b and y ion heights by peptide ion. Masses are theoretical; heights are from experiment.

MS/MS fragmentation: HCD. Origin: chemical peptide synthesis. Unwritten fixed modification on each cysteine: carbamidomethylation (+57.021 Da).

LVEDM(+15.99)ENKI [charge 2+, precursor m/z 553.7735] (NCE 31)
132.102/40 y1,
213.160/500 b2,
260.197/110 y2,
342.202/30 b3,
374.240/150 y3,
447.697/10 y7²⁺,
457.229/30 b4,
497.232/30 y8²⁺,
503.282/70 y4,
604.265/20 b5,
650.318/150 y5,
733.307/10 b6,
765.345/260 y6,
847.350/20 b7,
894.387/999 y7,
975.445/20 b8,
993.456/250 y8

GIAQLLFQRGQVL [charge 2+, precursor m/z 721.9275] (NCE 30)
132.102/40 y1,
171.113/300 b2,
231.170/180 y2,
242.150/240 b3,
370.208/240 b4,
483.293/300 b5,
514.306/30 b9²⁺,
572.352/210 y5,
596.377/100 b6,
606.846/80 b11²⁺,
656.380/30 b12²⁺,
700.410/330 y6,
743.445/50 b7,
847.478/999 y7,
960.562/959 y8,
1027.605/80 b9,
1073.647/480 y9,
1201.705/100 y10,
1212.685/210 b11,
1272.742/90 y11

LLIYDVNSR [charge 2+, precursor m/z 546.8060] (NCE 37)
175.119/80 y1,
227.175/649 b2,
262.151/30 y2,
340.259/20 b3,
376.194/70 y3,
475.262/559 y4,
590.289/450 y5,
753.353/999 y6,
866.437/809 y7,
979.521/110 y8

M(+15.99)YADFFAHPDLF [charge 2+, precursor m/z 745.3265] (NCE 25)
166.086/689 y1,
279.170/110 y2,
311.106/639 b2,
382.143/519 b3,
491.250/390 y4,
497.170/250 b4,
628.309/120 y5,
662.787/470 b11²⁺,
699.346/360 y6,
846.414/360 y7,
993.483/300 y8,
999.403/160 b8,
1108.510/729 y9,
1179.547/999 y10,
1211.483/90 b10,
1324.567/130 b11

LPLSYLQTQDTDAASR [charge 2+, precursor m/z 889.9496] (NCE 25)
175.119/80 y1,
211.144/360 b2,
262.151/170 y2,
324.228/270 b3,
333.188/130 y3,
404.225/320 y4,
411.260/280 b4,
519.252/110 y5,
574.324/440 b5,
603.291/20 y11²⁺,
620.300/300 y6,
684.823/20 y12²⁺,
687.408/500 b6,
728.339/50 y13²⁺,
735.327/360 y7,
784.881/120 y14²⁺,
815.466/460 b7,
833.408/999 y15²⁺,
863.385/460 y8,
916.514/160 b8,
964.433/989 y9,
1044.572/130 b9,
1092.492/939 y10,
1159.599/140 b10,
1205.576/709 y11,
1260.647/40 b11,
1368.639/290 y12,
1375.674/100 b12,
1446.711/40 b13,
1455.671/310 y13,
1517.748/40 b14,
1568.755/100 y14

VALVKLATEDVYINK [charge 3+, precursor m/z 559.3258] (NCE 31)
147.113/170 y1,
171.113/999 b2,
261.156/709 y2,
284.197/420 b3,
374.240/360 y3,
383.265/60 b4,
537.303/669 y4,
583.309/60 y10²⁺,
624.444/70 b6,
636.372/320 y5,
647.356/959 y11²⁺,
695.481/110 b7,
696.890/360 y12²⁺,
751.398/410 y6,
753.432/679 y13²⁺,
788.951/889 y14²⁺,
880.441/220 y7,
981.489/350 y8,
1040.599/190 b10,
1052.526/649 y9,
1165.610/569 y10,
1293.705/180 y11

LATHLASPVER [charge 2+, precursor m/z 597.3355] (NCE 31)
175.119/160 y1,
185.128/80 b2,
286.176/40 b3,
304.162/20 y2,
423.235/310 b4,
454.751/649 y8²⁺,
500.283/150 y4,
505.275/559 y9²⁺,
536.319/270 b5,
540.793/180 y10²⁺,
587.315/350 y5,
607.356/100 b6,
658.352/999 y6,
694.388/70 b7,
771.436/709 y7,
890.509/20 b9,
908.495/150 y8,
1009.543/80 y9,
1019.552/30 b10